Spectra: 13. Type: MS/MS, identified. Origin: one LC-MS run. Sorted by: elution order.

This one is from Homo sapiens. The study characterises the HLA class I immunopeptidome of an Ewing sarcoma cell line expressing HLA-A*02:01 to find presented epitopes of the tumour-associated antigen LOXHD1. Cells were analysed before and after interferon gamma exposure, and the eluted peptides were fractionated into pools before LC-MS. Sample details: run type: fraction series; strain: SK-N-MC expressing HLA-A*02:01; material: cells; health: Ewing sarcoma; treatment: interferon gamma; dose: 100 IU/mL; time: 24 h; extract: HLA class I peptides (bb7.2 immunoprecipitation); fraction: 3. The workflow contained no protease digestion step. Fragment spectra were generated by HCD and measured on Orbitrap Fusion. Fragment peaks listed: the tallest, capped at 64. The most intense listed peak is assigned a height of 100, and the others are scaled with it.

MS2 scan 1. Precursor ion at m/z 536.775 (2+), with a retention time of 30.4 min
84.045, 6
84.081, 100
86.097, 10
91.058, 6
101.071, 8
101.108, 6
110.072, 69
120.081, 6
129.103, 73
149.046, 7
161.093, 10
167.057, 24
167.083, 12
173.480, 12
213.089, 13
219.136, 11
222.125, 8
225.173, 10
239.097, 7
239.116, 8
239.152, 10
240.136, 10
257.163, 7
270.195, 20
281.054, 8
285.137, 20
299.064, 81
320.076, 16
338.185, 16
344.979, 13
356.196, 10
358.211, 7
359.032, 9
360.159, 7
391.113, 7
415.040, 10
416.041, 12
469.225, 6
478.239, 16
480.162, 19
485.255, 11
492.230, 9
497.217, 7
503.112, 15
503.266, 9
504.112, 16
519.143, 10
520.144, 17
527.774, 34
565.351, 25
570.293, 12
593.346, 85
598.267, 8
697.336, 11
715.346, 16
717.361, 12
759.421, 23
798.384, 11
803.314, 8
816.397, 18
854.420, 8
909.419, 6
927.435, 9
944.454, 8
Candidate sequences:
#1 KQTPDFHTV: 99%
PTMs: none | Measured neutral mass: 1071.535 Da
Annotation:
84.045  Imm-Q-NH3
84.081  Imm-K-NH3
101.071  Imm-Q
101.108  a1
110.072  Imm-H
120.081  Imm-F
219.136  y2
239.152  b2-H2O
240.136  b2-NH3
257.163  b2
338.185  y3-H2O
356.196  y3
358.211  b3
360.159  internal PDF
478.239  b8^2+
485.255  y4-H2O
497.217  internal PDFH
503.266  y4
527.774  precursor-H2O^2+
570.293  b5
598.267  internal PDFHT
697.336  y6-H2O
715.346  y6
717.361  b6
798.384  y7-H2O
816.397  y7
854.420  b7
927.435  y8-NH3
944.454  y8

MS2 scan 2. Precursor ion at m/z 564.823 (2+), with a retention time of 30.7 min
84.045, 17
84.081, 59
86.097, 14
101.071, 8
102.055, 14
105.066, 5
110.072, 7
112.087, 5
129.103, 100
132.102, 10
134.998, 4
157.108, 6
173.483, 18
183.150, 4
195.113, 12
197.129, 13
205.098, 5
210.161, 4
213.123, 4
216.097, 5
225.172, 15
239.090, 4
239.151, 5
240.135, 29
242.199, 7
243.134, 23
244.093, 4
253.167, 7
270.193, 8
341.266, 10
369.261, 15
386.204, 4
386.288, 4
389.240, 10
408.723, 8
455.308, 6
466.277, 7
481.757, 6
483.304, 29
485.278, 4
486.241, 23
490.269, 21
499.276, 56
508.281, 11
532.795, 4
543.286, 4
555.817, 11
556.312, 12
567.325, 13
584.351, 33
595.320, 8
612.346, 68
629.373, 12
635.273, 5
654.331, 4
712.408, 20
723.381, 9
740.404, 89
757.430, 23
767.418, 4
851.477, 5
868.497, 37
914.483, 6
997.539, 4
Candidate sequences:
#1 RLVNEQKEL: 99%
PTMs: none | Measured neutral mass: 1127.631 Da
Annotation:
84.045  Imm-E-H2O
84.081  Imm-K-NH3
86.097  Imm-L/I
101.071  Imm-Q
102.055  Imm-E
112.087  Imm-R-NH3
132.102  y1
216.097  internal NE-CO
242.199  a2
243.134  y2-H2O
244.093  internal NE
253.167  b2-NH3
270.193  b2
341.266  a3
369.261  b3
386.204  internal EQK
389.240  y3
455.308  a4
466.277  b4-NH3
483.304  b4
490.269  b8-H2O^2+
499.276  b8^2+
555.817  precursor-H2O^2+
556.312  precursor-NH3^2+
584.351  a5
595.320  b5-NH3
612.346  b5
712.408  a6
723.381  b6-NH3
740.404  b6
851.477  b7-NH3
868.497  b7
997.539  b8

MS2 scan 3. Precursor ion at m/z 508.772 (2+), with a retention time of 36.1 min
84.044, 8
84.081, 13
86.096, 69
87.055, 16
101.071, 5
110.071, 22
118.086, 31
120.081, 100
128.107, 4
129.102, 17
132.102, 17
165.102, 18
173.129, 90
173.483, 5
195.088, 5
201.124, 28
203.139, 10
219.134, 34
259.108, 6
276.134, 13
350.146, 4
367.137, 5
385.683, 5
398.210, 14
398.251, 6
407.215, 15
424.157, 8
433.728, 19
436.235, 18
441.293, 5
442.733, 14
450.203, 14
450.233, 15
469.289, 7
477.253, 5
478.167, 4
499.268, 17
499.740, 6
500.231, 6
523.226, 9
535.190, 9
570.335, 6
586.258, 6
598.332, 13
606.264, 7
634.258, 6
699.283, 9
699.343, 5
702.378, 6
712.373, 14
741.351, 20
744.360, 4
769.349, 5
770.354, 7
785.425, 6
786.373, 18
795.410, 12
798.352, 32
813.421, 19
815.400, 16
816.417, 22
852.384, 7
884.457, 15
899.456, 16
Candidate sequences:
#1 SLNNDKNLV: 99%
PTMs: none | Measured neutral mass: 1015.529 Da
Annotation:
84.081  Imm-K-NH3
86.096  Imm-L/I
87.055  Imm-N
118.086  y1
173.129  a2
201.124  b2
450.233  b8^2+
702.378  y6
769.349  b7-NH3
786.373  b7
816.417  y7
899.456  b8
Likely interfering peptide: RLQAENTAL (2+), giving y1 132.102, y2 203.139, b3 398.251, b4 469.289, b5 598.332, b6 712.373, b7 813.421, b8 884.457

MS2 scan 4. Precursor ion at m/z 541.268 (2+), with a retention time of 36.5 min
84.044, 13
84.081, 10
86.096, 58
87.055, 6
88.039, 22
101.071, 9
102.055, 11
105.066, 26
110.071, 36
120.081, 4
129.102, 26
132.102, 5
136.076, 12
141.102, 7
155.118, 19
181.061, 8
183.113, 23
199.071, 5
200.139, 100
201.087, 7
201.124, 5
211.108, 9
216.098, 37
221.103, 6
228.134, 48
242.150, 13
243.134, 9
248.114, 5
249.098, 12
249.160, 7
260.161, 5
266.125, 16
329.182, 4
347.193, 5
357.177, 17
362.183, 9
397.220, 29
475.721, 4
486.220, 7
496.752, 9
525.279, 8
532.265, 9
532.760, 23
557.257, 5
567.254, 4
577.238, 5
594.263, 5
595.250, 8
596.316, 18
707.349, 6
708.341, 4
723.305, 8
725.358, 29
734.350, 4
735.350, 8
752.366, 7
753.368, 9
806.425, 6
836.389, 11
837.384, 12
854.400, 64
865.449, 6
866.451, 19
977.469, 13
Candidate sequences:
#1 NLEEAQHQL: 99%
PTMs: none | Measured neutral mass: 1080.521 Da
Annotation:
84.044  Imm-E-H2O
86.096  Imm-L/I
87.055  a1
101.071  Imm-Q
102.055  Imm-E
110.071  Imm-H
132.102  y1
200.139  a2
201.087  internal EA
211.108  b2-NH3
228.134  b2
242.150  y2-H2O
243.134  y2-NH3
260.161  y2
266.125  internal QH
329.182  a3
357.177  b3
397.220  y3
475.721  b8^2+
486.220  b4
525.279  y4
532.265  precursor-H2O^2+
532.760  precursor-NH3^2+
557.257  b5
596.316  y5
707.349  y6-H2O
725.358  y6
836.389  y7-H2O
854.400  y7

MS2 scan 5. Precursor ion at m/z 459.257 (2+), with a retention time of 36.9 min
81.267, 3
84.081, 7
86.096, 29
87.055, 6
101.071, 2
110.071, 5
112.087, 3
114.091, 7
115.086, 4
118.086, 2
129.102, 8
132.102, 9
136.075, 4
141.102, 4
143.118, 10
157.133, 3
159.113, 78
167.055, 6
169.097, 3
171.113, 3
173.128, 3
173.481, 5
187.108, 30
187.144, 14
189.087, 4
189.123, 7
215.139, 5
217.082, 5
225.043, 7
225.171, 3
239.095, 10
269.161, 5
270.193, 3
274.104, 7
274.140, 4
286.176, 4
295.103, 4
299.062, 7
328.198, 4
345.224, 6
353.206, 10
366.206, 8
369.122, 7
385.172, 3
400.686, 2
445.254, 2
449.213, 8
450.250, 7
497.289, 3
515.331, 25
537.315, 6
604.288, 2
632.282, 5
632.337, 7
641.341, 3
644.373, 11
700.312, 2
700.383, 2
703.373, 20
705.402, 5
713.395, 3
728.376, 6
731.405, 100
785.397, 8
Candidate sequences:
#1 SVSEGIRAV: 99%
PTMs: none | Measured neutral mass: 916.499 Da
Annotation:
86.096  Imm-L/I
112.087  Imm-R-NH3
118.086  y1
159.113  a2
169.097  b2-H2O
171.113  y2-H2O
187.108  b2
189.087  internal SE-CO
189.123  y2
217.082  internal SE
270.193  internal IR
274.104  internal SEG
274.140  b3
328.198  y3-NH3
345.224  y3
366.206  y7^2+
385.172  b4-H2O
450.250  precursor-H2O^2+
515.331  y5
644.373  y6
713.395  y7-H2O
731.405  y7

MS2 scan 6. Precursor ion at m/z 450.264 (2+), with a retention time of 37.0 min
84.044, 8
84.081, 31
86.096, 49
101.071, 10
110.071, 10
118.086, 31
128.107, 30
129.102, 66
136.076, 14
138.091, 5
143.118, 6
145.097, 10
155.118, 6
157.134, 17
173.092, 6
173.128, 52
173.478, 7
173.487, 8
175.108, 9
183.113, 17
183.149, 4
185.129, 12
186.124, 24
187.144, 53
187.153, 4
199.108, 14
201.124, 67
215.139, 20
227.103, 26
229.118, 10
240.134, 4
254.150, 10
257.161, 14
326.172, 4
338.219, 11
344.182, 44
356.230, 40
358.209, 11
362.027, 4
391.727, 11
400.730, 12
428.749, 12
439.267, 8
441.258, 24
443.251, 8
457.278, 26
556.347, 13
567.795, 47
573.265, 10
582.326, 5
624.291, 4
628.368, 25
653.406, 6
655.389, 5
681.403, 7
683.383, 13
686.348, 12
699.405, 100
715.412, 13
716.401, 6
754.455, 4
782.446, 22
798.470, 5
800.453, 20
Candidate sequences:
#1 VTAGKVPEV: 99%
PTMs: none | Measured neutral mass: 898.513 Da
Annotation:
84.044  Imm-E-H2O
84.081  Imm-K-NH3
118.086  y1
145.097  internal TA-CO
173.092  internal TA
173.128  a2
183.113  b2-H2O
186.124  internal GK
199.108  internal PE-CO
201.124  b2
227.103  internal PE
229.118  y2-H2O
254.150  b3-H2O
257.161  internal AGK
326.172  y3-H2O
344.182  y3
356.230  internal AGKV
358.209  internal TAGK
391.727  b8^2+
400.730  y8^2+
439.267  b5-H2O
441.258  precursor-H2O^2+
443.251  y4
457.278  b5
556.347  b6
628.368  y6
653.406  b7
699.405  y7
782.446  b8
800.453  y8

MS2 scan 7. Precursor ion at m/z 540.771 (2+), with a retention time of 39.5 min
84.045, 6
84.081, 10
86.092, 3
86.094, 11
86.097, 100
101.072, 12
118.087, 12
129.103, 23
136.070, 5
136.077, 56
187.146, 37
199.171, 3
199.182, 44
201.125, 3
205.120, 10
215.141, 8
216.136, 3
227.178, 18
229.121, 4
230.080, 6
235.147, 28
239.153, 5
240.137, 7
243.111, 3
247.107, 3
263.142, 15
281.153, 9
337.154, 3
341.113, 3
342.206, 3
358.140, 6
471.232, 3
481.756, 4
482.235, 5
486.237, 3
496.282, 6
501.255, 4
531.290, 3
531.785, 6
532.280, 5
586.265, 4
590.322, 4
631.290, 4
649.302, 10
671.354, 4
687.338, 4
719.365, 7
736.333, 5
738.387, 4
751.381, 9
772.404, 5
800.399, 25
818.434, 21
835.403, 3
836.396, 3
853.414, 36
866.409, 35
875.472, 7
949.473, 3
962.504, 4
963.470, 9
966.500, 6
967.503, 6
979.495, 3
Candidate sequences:
#1 TLDNRAEYV: 99%
PTMs: none | Measured neutral mass: 1079.527 Da
Annotation:
84.045  Imm-E-H2O
86.097  Imm-L/I
118.087  y1
136.077  Imm-Y
187.146  a2
201.125  internal LD-CO
215.141  b2
229.121  internal LD
230.080  internal DN
263.142  y2-H2O
281.153  y2
471.232  internal NRAE
482.235  b8^2+
671.354  b6
751.381  y6
772.404  a7
800.399  b7
866.409  y7
963.470  b8
979.495  y8
Likely interfering peptide: IIDNQKYSV (2+), giving y2 205.120, b2 227.178, b3 342.206, y4 496.282, y6 738.387, y7 853.414, b7 875.472, b8 962.504, y8 966.500

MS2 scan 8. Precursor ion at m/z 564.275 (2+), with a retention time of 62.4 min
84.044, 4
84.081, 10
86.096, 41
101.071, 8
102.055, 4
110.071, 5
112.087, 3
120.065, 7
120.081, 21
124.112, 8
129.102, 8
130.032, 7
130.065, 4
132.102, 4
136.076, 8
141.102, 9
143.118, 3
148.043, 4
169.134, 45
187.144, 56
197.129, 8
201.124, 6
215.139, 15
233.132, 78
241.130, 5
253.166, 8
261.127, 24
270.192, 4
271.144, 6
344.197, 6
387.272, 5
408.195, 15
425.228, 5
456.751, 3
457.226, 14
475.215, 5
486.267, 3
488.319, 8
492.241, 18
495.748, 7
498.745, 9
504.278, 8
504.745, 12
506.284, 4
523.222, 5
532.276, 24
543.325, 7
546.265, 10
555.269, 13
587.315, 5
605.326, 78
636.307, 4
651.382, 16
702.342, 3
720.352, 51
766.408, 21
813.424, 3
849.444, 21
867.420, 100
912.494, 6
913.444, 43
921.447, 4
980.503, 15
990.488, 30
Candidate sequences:
#1 M[Oxidation]LFDIREST: 99%
PTMs: oxidation on M1 | Measured neutral mass: 1126.535 Da
Annotation:
84.044  Imm-E-H2O
86.096  Imm-L/I
102.055  y1-H2O
112.087  Imm-R-NH3
120.065  y1
120.081  Imm-F
197.129  b2-CH4SO
233.132  a2
261.127  b2
270.192  internal IR
344.197  b3-CH4SO
408.195  b3
475.215  y4-NH3
486.267  internal IRES
492.241  y4
504.745  b8^2+
523.222  b4
532.276  precursor-CH4SO^2+
555.269  precursor-H2O^2+
587.315  y5-H2O
605.326  y5
636.307  b5
702.342  y6-H2O
720.352  y6
867.420  y7
921.447  b7
980.503  y8
Likely interfering peptide: TIM[Oxidation]DYTRVL (2+), giving y1 132.102, b2 215.139, y3 387.272, y4 488.319, y5 651.382, y6 766.408, y7 913.444

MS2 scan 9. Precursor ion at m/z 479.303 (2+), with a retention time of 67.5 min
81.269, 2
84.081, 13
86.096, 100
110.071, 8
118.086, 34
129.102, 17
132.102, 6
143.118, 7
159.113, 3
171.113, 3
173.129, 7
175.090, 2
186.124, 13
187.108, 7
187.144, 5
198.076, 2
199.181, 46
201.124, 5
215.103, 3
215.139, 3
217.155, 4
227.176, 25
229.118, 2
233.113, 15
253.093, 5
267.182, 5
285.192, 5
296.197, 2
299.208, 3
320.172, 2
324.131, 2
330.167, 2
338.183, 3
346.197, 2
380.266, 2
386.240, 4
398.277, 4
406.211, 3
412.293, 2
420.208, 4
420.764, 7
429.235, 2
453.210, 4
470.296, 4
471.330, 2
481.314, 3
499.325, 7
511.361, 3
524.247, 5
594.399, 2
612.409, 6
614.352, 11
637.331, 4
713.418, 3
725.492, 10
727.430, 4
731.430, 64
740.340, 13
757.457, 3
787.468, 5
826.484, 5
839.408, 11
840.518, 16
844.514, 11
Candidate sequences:
#1 LLGKVTLDV: 99%
PTMs: none | Measured neutral mass: 956.591 Da
Annotation:
84.081  Imm-K-NH3
86.096  Imm-L/I
118.086  y1
143.118  internal LG-CO
171.113  internal LG
186.124  internal GK
187.144  internal TL-CO
199.181  a2
215.103  y2-H2O
215.139  internal TL
227.176  b2
229.118  internal LD
233.113  y2
285.192  internal GKV
299.208  internal LGK
330.167  internal TLD
346.197  y3
386.240  internal GKVT
398.277  internal LGKV
412.293  b4
420.764  b8^2+
429.235  y4-H2O
470.296  precursor-H2O^2+
511.361  b5
594.399  b6-H2O
612.409  b6
713.418  y7-H2O
725.492  b7
731.430  y7
840.518  b8
844.514  y8
Likely interfering peptide: SLHDALCVV (2+), giving b2 201.124, y2 217.155, b3 338.183, b4 453.210, b5 524.247, b6 637.331, b7 740.340, b8 839.408

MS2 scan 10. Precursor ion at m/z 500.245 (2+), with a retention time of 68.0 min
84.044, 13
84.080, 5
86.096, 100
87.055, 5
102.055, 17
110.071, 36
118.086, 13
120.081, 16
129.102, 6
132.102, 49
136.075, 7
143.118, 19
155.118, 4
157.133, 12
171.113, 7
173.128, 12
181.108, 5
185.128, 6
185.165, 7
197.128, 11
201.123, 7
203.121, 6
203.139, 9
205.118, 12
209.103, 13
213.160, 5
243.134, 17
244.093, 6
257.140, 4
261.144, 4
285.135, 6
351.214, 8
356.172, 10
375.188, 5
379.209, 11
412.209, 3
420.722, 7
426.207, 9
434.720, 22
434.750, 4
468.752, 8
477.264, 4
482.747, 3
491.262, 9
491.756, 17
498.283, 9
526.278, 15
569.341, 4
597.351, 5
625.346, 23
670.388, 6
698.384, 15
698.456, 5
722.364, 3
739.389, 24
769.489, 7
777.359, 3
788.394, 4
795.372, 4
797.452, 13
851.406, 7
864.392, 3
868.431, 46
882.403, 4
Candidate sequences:
#1 ALSAM[Oxidation]GFTSV: 90%
PTMs: oxidation on M5 | Measured neutral mass: 998.475 Da
Annotation:
86.096  Imm-L/I
118.086  y1
120.081  Imm-F
157.133  a2
185.128  b2
205.118  y2
777.359  b8-H2O
795.372  b8
864.392  b9-H2O
882.403  b9
Likely interfering peptide: GLAHFVNEI (2+), giving y1 132.102, b2 171.113, y2 261.144, y3 375.188, b4 379.209, b5 526.278, b6 625.346, b7 739.389, b8 868.431

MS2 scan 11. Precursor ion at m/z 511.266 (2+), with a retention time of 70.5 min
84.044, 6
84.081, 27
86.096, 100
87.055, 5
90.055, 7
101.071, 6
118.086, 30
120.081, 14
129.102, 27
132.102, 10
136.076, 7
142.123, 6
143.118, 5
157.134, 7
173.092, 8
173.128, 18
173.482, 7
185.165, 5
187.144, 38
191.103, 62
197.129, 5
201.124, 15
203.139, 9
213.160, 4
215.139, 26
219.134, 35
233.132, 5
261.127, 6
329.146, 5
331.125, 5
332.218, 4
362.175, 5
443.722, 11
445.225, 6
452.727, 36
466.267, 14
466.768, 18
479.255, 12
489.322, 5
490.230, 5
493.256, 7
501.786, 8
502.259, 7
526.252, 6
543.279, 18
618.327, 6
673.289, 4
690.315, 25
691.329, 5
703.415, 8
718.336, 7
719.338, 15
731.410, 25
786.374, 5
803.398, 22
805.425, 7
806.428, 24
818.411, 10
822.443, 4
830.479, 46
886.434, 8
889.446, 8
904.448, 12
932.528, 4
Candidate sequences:
#1 LTDNVM[Oxidation]ITV: 99%
PTMs: oxidation on M6 | Measured neutral mass: 1020.517 Da
Annotation:
86.096  Imm-L/I
87.055  Imm-N
118.086  y1
187.144  a2
197.129  b2-H2O
201.124  y2-H2O
215.139  b2
219.134  y2
233.132  internal M[Oxidation]I-CO
261.127  internal M[Oxidation]I
329.146  internal DNV
331.125  internal TDN
332.218  y3
362.175  internal M[Oxidation]IT
479.255  y4
502.259  precursor-H2O^2+
526.252  b5-NH3
543.279  b5
673.289  b6-NH3
690.315  b6
786.374  b7-NH3
803.398  b7
886.434  b8-H2O
904.448  b8

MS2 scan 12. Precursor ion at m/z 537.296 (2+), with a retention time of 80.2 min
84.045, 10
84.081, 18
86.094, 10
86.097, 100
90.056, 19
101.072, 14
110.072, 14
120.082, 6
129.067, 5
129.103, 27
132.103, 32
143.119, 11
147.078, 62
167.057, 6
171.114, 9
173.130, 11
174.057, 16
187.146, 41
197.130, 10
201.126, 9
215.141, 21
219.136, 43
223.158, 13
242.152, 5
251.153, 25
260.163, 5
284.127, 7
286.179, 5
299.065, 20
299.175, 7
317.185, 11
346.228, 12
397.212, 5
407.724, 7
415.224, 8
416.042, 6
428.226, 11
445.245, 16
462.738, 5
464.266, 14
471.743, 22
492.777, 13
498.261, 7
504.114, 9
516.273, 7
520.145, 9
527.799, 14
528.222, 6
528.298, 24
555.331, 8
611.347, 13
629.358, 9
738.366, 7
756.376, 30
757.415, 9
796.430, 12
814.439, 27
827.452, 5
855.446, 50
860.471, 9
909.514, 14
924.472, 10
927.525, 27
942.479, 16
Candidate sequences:
#1 TLAETIQGLGA: 99%
PTMs: none | Measured neutral mass: 1072.577 Da
Annotation:
84.045  Imm-E-H2O
86.097  Imm-L/I
90.056  y1
101.072  Imm-Q
129.067  y2-H2O
143.119  internal GL-CO
147.078  y2
171.114  internal GL
187.146  a2
197.130  b2-H2O
215.141  b2
242.152  y3-H2O
260.163  y3
286.179  b3
299.175  y4-H2O
317.185  y4
397.212  b4-H2O
415.224  b4
445.245  y5
498.261  b5-H2O
516.273  b5
528.298  precursor-H2O^2+
611.347  b6-H2O
629.358  b6
757.415  b7
796.430  b8-H2O
814.439  b8
909.514  b9-H2O
927.525  b9

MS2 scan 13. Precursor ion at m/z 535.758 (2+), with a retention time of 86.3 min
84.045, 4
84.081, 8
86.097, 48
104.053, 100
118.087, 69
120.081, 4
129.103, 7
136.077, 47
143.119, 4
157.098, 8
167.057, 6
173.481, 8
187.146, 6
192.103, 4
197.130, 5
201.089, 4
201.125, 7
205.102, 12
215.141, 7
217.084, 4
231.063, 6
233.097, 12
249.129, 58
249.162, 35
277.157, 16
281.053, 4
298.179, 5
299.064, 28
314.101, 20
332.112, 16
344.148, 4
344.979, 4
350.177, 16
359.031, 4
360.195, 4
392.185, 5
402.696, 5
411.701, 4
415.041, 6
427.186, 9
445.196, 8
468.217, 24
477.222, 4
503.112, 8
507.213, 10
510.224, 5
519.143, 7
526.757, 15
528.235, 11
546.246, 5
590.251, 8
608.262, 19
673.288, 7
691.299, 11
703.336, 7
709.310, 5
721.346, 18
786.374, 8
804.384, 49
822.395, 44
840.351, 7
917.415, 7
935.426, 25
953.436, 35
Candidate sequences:
#1 YIDDTLTMV: 99%
PTMs: none | Measured neutral mass: 1069.501 Da
Annotation:
86.097  Imm-L/I
104.053  Imm-M
118.087  y1
136.077  Imm-Y
187.146  internal TL-CO
197.130  internal TL-H2O
205.102  internal TM-CO
215.141  internal TL
217.084  internal DT
231.063  internal DD
233.097  internal TM
249.129  y2
249.162  a2
277.157  b2
314.101  internal DDT-H2O
332.112  internal DDT
344.148  internal IDD
350.177  y3
392.185  b3
445.196  internal IDDT
507.213  b4
526.757  precursor-H2O^2+
590.251  b5-H2O
608.262  b5
703.336  b6-H2O
721.346  b6
804.384  b7-H2O
822.395  b7
935.426  b8-H2O
953.436  b8